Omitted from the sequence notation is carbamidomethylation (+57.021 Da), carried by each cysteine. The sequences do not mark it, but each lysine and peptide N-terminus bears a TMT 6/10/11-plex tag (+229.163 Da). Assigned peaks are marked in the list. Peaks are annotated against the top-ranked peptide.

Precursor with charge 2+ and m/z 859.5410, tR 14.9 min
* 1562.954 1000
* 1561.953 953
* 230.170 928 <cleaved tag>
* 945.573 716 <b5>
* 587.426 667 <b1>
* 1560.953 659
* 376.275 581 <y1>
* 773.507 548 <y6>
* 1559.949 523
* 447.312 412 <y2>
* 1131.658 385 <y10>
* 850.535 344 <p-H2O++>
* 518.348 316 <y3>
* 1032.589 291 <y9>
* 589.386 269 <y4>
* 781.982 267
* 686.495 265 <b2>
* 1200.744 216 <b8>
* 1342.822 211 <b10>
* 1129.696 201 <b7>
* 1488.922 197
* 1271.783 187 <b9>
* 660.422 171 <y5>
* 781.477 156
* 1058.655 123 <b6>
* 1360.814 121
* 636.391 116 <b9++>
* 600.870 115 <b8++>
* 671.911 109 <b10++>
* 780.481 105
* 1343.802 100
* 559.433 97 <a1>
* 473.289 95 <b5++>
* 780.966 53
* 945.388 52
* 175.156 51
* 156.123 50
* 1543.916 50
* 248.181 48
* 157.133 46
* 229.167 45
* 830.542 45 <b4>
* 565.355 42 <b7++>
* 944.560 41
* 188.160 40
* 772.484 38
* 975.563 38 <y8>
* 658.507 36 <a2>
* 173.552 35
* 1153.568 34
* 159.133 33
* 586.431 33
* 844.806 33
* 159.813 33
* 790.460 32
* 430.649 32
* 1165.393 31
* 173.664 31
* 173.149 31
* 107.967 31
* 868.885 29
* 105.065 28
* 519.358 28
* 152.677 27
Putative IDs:
  KVGSDIAAAAK (almost certain)
Modified residues: only the fixed ones
Molecular formula: C68[13C]12H139N16[15N]3O21
Error: -1.9 ppm
Intensity explained: 60%
Bonds covered: 10 of 10
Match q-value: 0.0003
Taxon: Qipengyuania flava

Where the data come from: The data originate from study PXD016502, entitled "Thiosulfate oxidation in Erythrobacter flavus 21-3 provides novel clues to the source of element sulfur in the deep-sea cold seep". Sample species: Qipengyuania flava. Experimental condition: strain: 21-3; genome: CP032228; material: cells; genotype: wild type; medium: 2216E marine broth in artificial seawater. Enzyme used for proteolysis: trypsin. Spectra were recorded on Q Exactive Plus using HCD fragmentation.